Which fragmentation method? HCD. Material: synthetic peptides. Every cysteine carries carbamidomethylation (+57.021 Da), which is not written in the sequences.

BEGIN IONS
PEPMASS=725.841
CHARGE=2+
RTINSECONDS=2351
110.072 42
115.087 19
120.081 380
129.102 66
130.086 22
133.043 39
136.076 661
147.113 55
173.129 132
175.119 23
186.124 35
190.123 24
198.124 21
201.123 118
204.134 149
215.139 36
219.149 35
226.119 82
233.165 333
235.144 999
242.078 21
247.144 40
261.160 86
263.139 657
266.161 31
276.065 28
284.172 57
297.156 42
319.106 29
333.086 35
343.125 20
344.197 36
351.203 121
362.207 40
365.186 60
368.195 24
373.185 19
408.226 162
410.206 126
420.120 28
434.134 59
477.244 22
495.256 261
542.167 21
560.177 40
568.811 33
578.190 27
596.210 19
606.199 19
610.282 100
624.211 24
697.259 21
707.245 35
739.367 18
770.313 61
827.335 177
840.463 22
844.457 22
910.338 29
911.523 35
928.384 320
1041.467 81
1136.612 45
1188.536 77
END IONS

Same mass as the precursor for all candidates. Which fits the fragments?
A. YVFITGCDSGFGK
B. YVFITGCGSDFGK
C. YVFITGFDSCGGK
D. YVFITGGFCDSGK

Answer: A, YVFITGCDSGFGK.

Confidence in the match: 90%
Marked peaks: 147.11 (y1), 204.13 (y2), 351.20 (y3), 408.23 (y4), 495.26 (y5), 610.28 (y6), 770.31 (y7), 827.34 (y8), 928.38 (y9), 1041.47 (y10), 1188.54 (y11), 263.14 (b2), 410.21 (b3), 129.10 (y1-H2O), 130.09 (y1-NH3), 186.12 (y2-H2O), 477.24 (y5-H2O), 235.14 (a2), 215.14 (internal IT), 219.15 (internal VF-CO), 233.17 (internal FI-CO), 247.14 (internal VF), 261.16 (internal FI), 276.07 (internal CD), 319.11 (internal TGC), 333.09 (internal GCD), 344.20 (internal FIT-H2O), 362.21 (internal FIT), 420.12 (internal GCDS), 434.13 (internal TGCD), 120.08 (immonium F), 133.04 (immonium C(cam)), 136.08 (immonium Y)